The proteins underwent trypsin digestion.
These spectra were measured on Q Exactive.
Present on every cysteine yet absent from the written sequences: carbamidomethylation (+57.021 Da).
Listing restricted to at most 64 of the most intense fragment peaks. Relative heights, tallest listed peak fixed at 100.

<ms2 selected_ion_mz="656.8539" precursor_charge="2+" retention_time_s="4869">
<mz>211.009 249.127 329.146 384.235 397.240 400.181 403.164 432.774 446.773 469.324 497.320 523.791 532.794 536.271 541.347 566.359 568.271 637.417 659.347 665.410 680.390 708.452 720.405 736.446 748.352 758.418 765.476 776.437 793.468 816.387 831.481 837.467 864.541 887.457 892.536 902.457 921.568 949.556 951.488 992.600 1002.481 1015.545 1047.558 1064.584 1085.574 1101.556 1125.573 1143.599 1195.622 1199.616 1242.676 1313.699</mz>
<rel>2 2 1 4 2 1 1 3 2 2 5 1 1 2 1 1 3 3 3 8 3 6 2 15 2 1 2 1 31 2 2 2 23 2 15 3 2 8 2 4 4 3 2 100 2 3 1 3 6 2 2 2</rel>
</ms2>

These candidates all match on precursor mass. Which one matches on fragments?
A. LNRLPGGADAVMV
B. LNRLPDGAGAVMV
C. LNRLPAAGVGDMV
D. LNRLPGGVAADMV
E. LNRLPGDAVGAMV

Select C (LNRLPAAGVGDMV). b and y ions matched to peaks: 9 for A, 10 for B, 16 for C, 10 for D and 10 for E.

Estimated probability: 99%
Interpreted peaks:
249.127  y2
816.387  y9
1085.574  y11
1199.616  y12
384.235  b3
497.320  b4
665.410  b6
736.446  b7
793.468  b8
397.240  b8^2
892.536  b9
446.773  b9^2
949.556  b10
1064.584  b11
532.794  b11^2
1195.622  b12
403.164  y4-H2O
776.437  b8-NH3
1047.558  b11-NH3
523.791  b11-H2O^2
469.324  a4
637.417  a6
708.452  a7
765.476  a8
864.541  a9
921.568  a10
329.146  internal GVGD